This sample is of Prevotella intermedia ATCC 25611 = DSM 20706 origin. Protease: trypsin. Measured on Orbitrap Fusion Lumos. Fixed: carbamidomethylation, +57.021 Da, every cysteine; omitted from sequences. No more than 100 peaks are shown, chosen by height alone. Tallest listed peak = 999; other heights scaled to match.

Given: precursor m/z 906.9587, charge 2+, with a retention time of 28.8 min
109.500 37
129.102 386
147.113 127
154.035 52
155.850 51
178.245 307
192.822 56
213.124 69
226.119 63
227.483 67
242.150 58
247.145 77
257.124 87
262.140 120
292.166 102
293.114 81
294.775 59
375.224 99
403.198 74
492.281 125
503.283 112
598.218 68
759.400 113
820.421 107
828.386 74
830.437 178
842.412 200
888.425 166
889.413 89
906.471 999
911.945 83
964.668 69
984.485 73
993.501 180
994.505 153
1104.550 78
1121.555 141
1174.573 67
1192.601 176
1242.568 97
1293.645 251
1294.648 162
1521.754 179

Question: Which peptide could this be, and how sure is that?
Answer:
#1 KYEVTAQYAQQQLDK, probability 0.99

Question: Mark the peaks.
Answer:
- y(1)-H2O, 129.102
- y(1), 147.113
- internal-QL, 242.150
- internal-QQ, 257.124
- y(2), 262.140
- b(2), 292.166
- internal-YE, 293.114
- y(3), 375.224
- b(3)-H2O, 403.198
- y(4), 503.283
- y(6), 759.400
- b(7), 820.421
- y(7), 830.437
- y(8), 993.501
- y(8) M+1, 994.505
- y(9), 1121.555
- y(10), 1192.601
- y(11), 1293.645
- y(11) M+1, 1294.648
- y(13), 1521.754

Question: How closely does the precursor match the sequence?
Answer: -1.4 ppm, based on a calculated m/z of 906.9600.

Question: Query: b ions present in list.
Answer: b2 and b7.

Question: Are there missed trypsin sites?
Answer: missed=1; after K1.

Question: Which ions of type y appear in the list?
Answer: y1, y2, y3, y4, y6, y7, y8, y9, y10, y11 and y13.